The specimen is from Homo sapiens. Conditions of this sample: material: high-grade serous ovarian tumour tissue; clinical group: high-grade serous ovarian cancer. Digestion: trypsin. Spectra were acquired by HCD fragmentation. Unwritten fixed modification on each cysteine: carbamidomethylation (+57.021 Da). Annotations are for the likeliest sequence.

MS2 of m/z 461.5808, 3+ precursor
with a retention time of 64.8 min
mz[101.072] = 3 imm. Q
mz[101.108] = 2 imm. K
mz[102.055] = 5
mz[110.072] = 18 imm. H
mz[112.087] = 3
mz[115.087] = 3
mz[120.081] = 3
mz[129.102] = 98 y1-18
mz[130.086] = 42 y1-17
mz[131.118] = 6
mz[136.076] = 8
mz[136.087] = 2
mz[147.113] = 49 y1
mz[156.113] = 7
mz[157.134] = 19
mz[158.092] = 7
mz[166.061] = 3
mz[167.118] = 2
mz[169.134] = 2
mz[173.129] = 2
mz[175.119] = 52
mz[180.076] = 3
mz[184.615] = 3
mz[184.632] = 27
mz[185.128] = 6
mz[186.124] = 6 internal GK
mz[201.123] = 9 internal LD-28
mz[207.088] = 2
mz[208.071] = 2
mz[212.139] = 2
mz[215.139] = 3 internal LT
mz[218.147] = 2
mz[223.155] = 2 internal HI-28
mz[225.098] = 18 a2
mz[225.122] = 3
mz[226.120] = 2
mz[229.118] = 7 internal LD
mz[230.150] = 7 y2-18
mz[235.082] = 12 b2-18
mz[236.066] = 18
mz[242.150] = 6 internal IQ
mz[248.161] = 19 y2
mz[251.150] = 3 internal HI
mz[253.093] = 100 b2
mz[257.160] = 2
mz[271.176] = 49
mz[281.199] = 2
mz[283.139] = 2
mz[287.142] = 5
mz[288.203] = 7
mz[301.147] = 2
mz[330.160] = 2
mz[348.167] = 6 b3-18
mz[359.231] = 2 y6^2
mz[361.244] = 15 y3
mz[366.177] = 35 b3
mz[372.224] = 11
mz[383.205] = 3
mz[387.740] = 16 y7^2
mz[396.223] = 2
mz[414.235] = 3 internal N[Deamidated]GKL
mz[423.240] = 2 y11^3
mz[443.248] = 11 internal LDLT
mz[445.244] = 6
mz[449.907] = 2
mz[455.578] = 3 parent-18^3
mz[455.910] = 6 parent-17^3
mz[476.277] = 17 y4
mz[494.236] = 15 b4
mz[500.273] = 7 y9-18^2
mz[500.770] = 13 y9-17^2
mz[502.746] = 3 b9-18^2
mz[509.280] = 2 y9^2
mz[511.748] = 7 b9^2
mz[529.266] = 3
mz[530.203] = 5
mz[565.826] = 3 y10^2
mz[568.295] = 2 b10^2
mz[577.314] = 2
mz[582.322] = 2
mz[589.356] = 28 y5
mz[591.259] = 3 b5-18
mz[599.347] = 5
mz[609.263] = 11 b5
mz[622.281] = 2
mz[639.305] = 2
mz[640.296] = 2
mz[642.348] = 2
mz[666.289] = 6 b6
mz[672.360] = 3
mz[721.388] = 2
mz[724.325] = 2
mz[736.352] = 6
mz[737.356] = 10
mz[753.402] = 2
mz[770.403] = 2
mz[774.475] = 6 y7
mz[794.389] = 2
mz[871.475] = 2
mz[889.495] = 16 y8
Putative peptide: DHIQN[Deamidated]GKLDLTK (confident)
Formula: C59H99N17O21
Monoisotopic mass: 1381.7201 Da
Error: +0.3 ppm
Explained intensity: 65%
Bonds covered: 11 of 11
Neutral mass: 1381.721 Da
Order not shown by the fragments: none